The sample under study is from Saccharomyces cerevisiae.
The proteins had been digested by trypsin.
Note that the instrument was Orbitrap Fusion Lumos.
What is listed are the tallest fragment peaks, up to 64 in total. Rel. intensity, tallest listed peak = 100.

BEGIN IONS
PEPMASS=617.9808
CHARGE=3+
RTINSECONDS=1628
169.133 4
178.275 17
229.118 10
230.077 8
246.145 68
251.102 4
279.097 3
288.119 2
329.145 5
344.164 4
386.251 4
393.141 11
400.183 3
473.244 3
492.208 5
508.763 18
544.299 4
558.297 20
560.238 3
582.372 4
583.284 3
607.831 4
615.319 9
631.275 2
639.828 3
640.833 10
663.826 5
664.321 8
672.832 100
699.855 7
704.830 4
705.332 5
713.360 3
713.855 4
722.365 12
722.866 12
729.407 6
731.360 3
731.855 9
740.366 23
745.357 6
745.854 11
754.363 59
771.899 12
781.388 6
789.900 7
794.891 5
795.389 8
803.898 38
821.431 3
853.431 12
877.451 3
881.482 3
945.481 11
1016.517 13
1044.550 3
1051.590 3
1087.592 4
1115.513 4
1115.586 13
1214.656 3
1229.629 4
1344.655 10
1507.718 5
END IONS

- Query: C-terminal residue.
  Residue: glutamine (Q).

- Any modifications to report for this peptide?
  Yes, list oxidation on M6.

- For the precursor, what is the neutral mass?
  In daltons, 1850.921, from (m/z − 1.00728) × 3.

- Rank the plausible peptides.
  {"TKRPVM[Oxidation]SEAVNDYVVQ": "99%"}

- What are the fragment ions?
  - 229.118: y2-NH3
- 230.077: internal ND
- 246.145: y2
- 251.102: internal DY-CO
- 279.097: internal DY
- 288.119: internal SEA
- 329.145: internal VND
- 344.164: internal PVM[Oxidation]
- 386.251: b3
- 393.141: internal NDY
- 400.183: internal AVND
- 473.244: b8(2+)
- 492.208: internal VNDY
- 508.763: b9(2+)
- 558.297: b10(2+)
- 560.238: internal PVM[Oxidation]SE
- 582.372: b5
- 615.319: b11(2+)
- 631.275: internal PVM[Oxidation]SEA
- 663.826: b12-H2O(2+)
- 664.321: b12-NH3(2+)
- 672.832: b12(2+)
- 729.407: b6
- 745.357: b13-H2O(2+)
- 745.854: b13-NH3(2+)
- 754.363: b13(2+)
- 794.891: b14-H2O(2+)
- 795.389: b14-NH3(2+)
- 803.898: b14(2+)
- 853.431: b15(2+)
- 881.482: b8-CH4SO
- 945.481: b8
- 1016.517: b9
- 1051.590: b10-CH4SO
- 1087.592: a10
- 1115.586: b10
- 1229.629: b11
- 1344.655: b12
- 1507.718: b13

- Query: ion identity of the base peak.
  At m/z 672.832: b12(2+), corresponding to the first 12 residues (TKRPVMSEAVND), charge 2+.